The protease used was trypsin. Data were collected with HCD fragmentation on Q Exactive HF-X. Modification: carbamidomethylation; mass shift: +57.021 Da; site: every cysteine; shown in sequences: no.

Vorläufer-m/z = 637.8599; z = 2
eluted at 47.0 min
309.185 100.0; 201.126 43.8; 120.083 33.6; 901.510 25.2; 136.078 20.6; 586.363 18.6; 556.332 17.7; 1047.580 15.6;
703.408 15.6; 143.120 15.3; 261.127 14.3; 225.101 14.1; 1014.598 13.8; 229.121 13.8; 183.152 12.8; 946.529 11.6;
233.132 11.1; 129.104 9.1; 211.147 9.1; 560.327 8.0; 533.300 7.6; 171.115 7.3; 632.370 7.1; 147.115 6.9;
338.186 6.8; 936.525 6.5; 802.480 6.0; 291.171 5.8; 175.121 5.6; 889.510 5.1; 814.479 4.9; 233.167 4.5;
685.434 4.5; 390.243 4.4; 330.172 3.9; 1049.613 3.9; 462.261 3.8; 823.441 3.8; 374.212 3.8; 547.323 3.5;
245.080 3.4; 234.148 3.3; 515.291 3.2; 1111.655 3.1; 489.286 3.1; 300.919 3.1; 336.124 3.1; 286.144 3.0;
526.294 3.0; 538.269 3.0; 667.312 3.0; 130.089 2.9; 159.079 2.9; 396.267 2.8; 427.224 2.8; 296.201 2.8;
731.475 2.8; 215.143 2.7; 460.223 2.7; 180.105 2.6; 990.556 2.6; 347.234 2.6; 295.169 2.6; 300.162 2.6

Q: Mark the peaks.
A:
147.115: y(1) +K
234.148: y(2) +S
291.171: y(3) +G
390.243: y(4) +V
586.363: y(6) +PV
685.434: y(7) +V
814.479: y(8) +E
901.510: y(9) +S
1014.598: y(10) +L
1111.655: y(11) +P
556.332: y(11) 2+
261.127: b(2) +YP
374.212: b(3) +L
129.104: y(1)-H2O
130.089: y(1)-NH3
547.323: y(11)-H2O 2+
233.132: a(2)
296.201: int(VPV)
330.172: int(LSE)
427.224: int(PLSE)
526.294: int(PLSEV)
136.078: immonium Y

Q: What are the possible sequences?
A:
1) YPLSEVPVVGSK: 0.99

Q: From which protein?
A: DNA topoisomerase 4 subunit A (parC, A0AAW9JUK9, Carnobacterium maltaromaticum), residues 673 to 684.

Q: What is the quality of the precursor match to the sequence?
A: The calculated m/z equals 637.8532; accordingly, the error equals +10.5 ppm.

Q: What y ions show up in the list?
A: y1, y2, y3, y4, y6, y7, y8, y9, y10 and y11.

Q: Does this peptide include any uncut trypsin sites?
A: It has none.